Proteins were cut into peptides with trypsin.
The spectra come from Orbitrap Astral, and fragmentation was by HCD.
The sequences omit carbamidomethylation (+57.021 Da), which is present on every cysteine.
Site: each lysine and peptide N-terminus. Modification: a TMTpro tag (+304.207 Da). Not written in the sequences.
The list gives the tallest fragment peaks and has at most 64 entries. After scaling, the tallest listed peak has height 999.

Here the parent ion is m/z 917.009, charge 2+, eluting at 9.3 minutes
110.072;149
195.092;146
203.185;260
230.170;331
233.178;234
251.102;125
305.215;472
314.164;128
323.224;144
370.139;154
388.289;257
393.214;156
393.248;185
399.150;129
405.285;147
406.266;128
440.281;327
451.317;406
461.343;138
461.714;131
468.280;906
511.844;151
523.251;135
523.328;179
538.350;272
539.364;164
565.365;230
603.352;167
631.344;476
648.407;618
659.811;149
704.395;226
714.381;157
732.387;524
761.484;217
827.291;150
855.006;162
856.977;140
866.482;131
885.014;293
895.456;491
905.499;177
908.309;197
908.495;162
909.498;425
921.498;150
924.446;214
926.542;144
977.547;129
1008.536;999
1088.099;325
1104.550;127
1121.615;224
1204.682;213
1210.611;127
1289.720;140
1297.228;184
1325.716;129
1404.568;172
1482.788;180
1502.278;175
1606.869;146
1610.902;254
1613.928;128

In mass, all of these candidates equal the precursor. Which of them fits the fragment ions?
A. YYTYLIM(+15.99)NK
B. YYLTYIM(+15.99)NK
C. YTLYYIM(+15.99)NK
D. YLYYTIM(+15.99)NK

Result: A, YYTYLIM(+15.99)NK. Tally of matched b and y ions: 8 for A, 6 for B, 5 for C and 6 for D.

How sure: 99%
Annotation: {"b5": 1008.536, "b1": 468.280, "b3": 732.387, "b4": 895.456, "b2": 631.344, "tag ion": 305.215, "y1": 451.317, "a1": 440.281, "p-64^2": 885.014, "y2": 565.365, "a3": 704.395, "b6": 1121.615, "y4-64": 761.484, "a2": 603.352, "p-17^2": 908.495, "b3-18": 714.381}